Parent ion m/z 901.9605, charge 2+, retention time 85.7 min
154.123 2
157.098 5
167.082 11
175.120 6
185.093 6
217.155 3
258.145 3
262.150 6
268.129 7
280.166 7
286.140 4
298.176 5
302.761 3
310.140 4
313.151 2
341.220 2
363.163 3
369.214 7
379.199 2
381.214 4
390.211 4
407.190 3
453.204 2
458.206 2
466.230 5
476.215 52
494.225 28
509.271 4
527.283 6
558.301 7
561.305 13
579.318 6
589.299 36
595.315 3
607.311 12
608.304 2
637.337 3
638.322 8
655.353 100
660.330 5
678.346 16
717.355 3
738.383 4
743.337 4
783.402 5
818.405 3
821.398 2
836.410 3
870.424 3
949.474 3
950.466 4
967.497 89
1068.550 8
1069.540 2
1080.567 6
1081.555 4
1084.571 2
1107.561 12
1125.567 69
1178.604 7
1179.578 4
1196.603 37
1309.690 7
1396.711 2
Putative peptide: [Gln->pyro-Glu]-QPTPSLAGTPSQPPAQSR
Estimated probability: 0.99
Other possibilities: none in contention
Modified residues: cyclisation to pyroglutamate on the N-terminus; Chemical formula: C77H123N23O27; Theoretical neutral mass: 1801.8959 Da; Matched intensity: 90%; Bond coverage: 13 of 17; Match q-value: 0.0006; Taxon: Chlamydomonas reinhardtii; Neutral mass: 1801.906 Da; Order taken from the database: Q1-T3, P10-S11, P14-A15
Interpreted peaks: {"y6": 655.353, "y9": 967.497, "y11": 1125.567, "b5-18": 476.215, "y12": 1196.603, "b6-18": 589.299, "b5": 494.225, "b7": 678.346, "y11-18": 1107.561, "b6": 607.311, "int(PS-18)": 167.082, "y10": 1068.550, "y6-17": 638.322, "y12-18": 1178.604, "int(PSL-18)": 280.166, "int(PSLA)": 369.214, "y13": 1309.690, "int(TPS-18)": 268.129, "y5": 558.301, "int(PSLAGT)": 527.283, "int(PS)": 185.093, "y2": 262.150, "a6": 579.318, "y1": 175.120, "a5": 466.230, "y7": 783.402, "int(PSL)": 298.176, "int(PS-28)": 157.098, "b7-18": 660.330, "b3": 310.140, "y9-17": 950.466, "y15-18^2": 738.383, "y12-17": 1179.578, "int(TPS)": 286.140, "y3": 390.211, "y9-18": 949.474, "y6-18": 637.337, "b4": 407.190, "b8-18": 717.355, "b9": 836.410, "b9-18": 818.405, "int(PSQ)": 313.151, "a4": 379.199, "y14": 1396.711}

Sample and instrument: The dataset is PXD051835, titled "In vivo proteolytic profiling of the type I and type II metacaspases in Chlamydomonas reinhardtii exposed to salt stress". The sample was sourced from Chlamydomonas reinhardtii. Sample conditions: material: cells; extract: N-terminal peptides enriched by strong cation exchange; mix: wild type (light label) and metacaspase mutant (heavy label). Protease used: trypsin. MS instrument: Q Exactive HF | fragmentation: HCD.